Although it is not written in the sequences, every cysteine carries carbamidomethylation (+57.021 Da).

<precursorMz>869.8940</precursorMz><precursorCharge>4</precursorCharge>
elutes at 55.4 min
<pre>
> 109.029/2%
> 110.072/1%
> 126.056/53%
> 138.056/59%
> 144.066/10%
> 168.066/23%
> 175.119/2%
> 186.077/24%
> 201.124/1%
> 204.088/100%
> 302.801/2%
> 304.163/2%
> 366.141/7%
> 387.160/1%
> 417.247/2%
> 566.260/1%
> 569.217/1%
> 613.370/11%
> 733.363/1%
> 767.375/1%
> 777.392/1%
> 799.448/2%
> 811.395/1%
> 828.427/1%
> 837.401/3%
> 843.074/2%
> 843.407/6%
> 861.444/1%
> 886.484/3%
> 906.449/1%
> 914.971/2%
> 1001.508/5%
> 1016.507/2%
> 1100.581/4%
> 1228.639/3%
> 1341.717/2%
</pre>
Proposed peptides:
  SGGNATLQVDSWPVIER carrying about 1648 Da of N-glycan of unsettled composition 90%
Neutral mass: 3475.547 Da
Assigned peaks: 138.056 -> ox HexNAc fragment, 144.066 -> ox HexNAc fragment, 168.066 -> ox HexNAc-2H2O, 175.119 -> y1, 186.077 -> ox HexNAc-H2O, 204.088 -> ox HexNAc, 304.163 -> y2, 366.141 -> ox HexHexNAc, 387.160 -> b5, 417.247 -> y3, 613.370 -> y5, 799.448 -> y6, 811.395 -> b9-NH3, 828.427 -> b9, 886.484 -> y7, 914.971 -> Y0++, 1001.508 -> y8, 1016.507 -> Y1++, 1100.581 -> y9, 1228.639 -> y10, 1341.717 -> y11

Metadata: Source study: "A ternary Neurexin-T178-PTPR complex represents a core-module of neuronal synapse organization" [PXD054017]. Species listed for the study: Mus musculus and Rattus norvegicus. Cleavage enzyme: trypsin. The data were collected using HCD fragmentation.